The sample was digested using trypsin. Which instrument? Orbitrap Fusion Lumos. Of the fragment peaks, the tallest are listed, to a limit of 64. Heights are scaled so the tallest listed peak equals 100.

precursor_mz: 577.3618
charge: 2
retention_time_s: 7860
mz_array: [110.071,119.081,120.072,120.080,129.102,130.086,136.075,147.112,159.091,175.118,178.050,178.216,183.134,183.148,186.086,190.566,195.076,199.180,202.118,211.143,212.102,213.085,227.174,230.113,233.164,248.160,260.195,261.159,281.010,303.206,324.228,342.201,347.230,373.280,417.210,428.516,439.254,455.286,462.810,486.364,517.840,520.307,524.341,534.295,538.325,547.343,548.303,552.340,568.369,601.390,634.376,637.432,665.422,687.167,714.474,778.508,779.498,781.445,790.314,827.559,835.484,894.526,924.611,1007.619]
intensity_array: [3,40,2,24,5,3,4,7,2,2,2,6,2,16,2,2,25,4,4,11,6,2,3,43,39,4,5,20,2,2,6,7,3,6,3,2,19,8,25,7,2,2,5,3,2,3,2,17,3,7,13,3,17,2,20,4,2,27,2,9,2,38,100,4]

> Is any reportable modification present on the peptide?
The answer is no.

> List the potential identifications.
TQPILDILLK - very strong, 99%

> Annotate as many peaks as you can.
129.10 -> y1-H2O; 130.09 -> y1-NH3; 147.11 -> y1; 183.15 -> internal-PI-CO; 199.18 -> internal-IL-CO; 202.12 -> a2; 211.14 -> internal-PI; 212.10 -> b2-H2O; 213.09 -> b2-NH3; 227.17 -> internal-IL; 230.11 -> b2; 260.20 -> y2; 324.23 -> internal-PIL; 342.20 -> internal-ILD; 373.28 -> y3; 439.25 -> internal-PILD; 455.29 -> internal-ILDI; 462.81 -> y8++; 486.36 -> y4; 552.34 -> internal-PILDI; 601.39 -> y5; 665.42 -> internal-PILDIL; 714.47 -> y6; 781.45 -> b7; 827.56 -> y7; 894.53 -> b8; 924.61 -> y8; 1007.62 -> b9

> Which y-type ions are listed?
y1, y2, y3, y4, y5, y6, y7 and y8.

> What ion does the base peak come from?
The annotation at m/z 924.611 is y8, which stands for the last 8 residues (PILDILLK), charge 1+.